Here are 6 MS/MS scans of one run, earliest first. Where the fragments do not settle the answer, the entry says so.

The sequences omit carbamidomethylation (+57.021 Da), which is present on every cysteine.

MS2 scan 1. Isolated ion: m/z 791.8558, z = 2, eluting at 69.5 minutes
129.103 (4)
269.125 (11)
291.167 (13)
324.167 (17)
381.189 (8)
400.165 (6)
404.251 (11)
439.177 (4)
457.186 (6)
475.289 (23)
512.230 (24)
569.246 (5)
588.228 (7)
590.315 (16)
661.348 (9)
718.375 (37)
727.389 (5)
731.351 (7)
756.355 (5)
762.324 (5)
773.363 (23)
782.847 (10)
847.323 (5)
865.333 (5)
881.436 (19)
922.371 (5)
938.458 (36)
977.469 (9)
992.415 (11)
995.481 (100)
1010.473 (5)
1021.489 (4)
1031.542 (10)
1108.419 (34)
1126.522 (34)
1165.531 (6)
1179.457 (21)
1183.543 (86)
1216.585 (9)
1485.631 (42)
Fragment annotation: 291.167: y(3), 404.251: y(4), 475.289: y(5), 590.315: y(6), 661.348: y(7), 718.375: y(8), 881.436: y(9), 938.458: y(10), 995.481: y(11), 1126.522: y(12), 1183.543: y(13), 269.125: b(4), 400.165: b(5), 457.186: b(6), 588.228: b(7), 865.333: b(10), 1108.419: b(13), 1179.457: b(14), 129.103: y(1)-H2O, 977.469: y(11)-H2O, 1165.531: y(13)-H2O, 439.177: b(6)-H2O, 847.323: b(10)-H2O, 782.847: precursor-H2O^2
Proposed sequence: PGGGMGMGGYGADALGSK (prob. 0.90)
Calculated mass: 1581.6916 Da

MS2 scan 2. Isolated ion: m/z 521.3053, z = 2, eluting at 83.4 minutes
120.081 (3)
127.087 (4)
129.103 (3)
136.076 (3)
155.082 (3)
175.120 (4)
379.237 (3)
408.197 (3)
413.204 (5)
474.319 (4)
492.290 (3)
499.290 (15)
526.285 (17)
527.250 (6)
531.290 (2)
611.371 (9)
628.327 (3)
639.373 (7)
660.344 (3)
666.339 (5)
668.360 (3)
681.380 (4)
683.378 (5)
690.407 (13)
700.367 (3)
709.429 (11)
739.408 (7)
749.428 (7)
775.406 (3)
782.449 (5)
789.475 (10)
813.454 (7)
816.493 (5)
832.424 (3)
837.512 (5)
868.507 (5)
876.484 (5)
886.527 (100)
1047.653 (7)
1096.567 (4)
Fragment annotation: 175.120: y(1), 639.373: b(6), 700.367: y(6)-NH3, 611.371: a(6)
Proposed sequence: PARRSAVER (prob. 0.15) or VPSEIEVLR (prob. 0.15)
More than one peptide fits the precursor and some of the fragments.

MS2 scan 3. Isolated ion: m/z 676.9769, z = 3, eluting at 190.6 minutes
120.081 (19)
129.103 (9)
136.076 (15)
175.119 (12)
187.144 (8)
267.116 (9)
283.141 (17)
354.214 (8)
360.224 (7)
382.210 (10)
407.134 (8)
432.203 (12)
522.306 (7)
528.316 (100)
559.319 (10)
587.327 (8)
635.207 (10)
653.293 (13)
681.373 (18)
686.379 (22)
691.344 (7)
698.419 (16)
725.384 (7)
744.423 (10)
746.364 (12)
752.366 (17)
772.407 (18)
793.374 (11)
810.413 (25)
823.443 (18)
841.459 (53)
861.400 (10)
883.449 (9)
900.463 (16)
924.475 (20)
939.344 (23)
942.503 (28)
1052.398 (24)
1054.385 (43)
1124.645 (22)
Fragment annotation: none
Proposed sequence: no peptide assigned

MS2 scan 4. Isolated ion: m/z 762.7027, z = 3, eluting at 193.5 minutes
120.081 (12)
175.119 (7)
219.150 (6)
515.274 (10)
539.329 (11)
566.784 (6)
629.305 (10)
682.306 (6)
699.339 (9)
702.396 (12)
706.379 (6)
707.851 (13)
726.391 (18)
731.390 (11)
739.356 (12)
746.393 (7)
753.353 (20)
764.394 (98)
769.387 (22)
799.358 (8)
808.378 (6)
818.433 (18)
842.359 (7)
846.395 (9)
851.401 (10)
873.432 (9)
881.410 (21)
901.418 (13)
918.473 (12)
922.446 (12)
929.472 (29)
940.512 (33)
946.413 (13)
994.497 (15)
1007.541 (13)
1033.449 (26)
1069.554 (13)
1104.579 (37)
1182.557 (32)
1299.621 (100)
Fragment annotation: none
Proposed sequence: no confident match

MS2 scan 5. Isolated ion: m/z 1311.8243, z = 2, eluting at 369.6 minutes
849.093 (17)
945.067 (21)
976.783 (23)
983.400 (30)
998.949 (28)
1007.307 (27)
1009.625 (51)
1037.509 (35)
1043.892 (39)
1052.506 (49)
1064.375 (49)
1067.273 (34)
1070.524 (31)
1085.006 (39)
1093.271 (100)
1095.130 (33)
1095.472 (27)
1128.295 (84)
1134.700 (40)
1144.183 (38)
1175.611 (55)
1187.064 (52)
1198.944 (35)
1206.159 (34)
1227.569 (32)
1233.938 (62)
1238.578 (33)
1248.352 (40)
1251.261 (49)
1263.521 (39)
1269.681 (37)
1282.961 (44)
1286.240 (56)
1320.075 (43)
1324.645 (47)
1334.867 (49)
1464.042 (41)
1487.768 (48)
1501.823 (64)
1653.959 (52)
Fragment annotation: none
Proposed sequence: none found

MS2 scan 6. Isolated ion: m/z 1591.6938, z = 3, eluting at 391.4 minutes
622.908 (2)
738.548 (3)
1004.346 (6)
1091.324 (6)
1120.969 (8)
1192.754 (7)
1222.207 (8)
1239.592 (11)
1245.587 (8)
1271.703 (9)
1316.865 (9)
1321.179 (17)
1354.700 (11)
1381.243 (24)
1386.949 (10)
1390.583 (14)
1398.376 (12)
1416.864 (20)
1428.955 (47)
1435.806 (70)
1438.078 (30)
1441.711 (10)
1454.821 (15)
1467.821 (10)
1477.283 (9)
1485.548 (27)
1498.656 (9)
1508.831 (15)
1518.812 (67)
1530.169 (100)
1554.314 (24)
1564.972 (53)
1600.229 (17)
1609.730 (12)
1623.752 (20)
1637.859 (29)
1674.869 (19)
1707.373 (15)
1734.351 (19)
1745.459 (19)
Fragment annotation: none
Proposed sequence: unassigned

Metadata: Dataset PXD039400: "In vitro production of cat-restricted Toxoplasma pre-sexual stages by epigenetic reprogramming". Species in the dataset: Homo sapiens and Toxoplasma gondii RH. Cleaved with trypsin. These spectra were measured on Q Exactive HF.